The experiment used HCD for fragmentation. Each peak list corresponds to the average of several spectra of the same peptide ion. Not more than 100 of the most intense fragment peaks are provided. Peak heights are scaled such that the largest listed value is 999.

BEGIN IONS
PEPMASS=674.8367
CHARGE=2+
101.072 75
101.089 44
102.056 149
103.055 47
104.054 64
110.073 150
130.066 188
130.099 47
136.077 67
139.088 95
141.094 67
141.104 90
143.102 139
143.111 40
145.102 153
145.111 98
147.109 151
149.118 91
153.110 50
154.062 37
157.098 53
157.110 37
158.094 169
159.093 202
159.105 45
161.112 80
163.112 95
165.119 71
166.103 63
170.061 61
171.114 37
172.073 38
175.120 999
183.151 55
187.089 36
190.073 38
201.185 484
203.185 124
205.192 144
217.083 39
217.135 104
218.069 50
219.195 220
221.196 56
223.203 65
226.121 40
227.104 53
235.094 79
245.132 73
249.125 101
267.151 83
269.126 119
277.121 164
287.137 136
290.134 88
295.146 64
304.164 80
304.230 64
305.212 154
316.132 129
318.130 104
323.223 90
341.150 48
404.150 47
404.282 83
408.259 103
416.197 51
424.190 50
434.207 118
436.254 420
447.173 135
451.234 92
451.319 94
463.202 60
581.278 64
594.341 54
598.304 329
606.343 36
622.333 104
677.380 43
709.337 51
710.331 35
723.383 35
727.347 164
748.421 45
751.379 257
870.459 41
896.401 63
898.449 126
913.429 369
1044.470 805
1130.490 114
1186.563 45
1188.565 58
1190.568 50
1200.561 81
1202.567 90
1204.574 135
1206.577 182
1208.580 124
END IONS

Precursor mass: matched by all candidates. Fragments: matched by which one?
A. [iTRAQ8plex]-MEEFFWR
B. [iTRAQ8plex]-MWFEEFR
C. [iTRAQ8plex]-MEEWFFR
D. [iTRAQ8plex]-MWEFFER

D
Matched b and y ions by option: 3 for A, 7 for B, 3 for C and 10 for D.

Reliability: 99%
Ion assignments: 175.120: y1; 304.164: y2; 451.234: y3; 598.304: y4; 727.347: y5; 913.429: y6; 436.254: b1; 622.333: b2; 751.379: b3; 898.449: b4; 157.110: y1-H2O; 158.094: y1-NH3; 287.137: y2-NH3; 434.207: y3-NH3; 581.278: y4-NH3; 709.337: y5-H2O; 896.401: y6-NH3; 408.259: a1; 594.341: a2; 723.383: a3; 870.459: a4; 424.190: EFF internal; 463.202: WEF internal; 102.056: E immonium; 104.054: M immonium; 159.093: W immonium; 305.212: cleaved tag; 710.331: y5-H2O 13C